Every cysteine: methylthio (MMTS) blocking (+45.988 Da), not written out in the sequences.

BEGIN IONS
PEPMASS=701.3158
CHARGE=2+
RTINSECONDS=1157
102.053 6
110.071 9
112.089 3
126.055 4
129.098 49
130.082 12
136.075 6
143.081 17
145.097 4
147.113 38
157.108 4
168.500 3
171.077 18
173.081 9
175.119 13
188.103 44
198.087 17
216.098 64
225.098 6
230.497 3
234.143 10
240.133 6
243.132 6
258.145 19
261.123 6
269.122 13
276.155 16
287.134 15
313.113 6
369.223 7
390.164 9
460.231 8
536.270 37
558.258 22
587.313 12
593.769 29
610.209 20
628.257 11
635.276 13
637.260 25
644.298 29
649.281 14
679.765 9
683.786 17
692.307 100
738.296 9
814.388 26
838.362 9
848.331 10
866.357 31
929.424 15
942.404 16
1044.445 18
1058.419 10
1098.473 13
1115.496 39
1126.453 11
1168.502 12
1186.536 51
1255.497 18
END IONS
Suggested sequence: no reliable match
Neutral mass: 1400.617 Da

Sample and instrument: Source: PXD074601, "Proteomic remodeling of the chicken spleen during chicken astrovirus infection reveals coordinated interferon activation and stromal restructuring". Source species: Gallus gallus. The sample: strain: specific-pathogen-free White Leghorn; material: spleen; time: 4 days post-infection. The protease used was trypsin. Measurements were performed with Q Exactive as the instrument.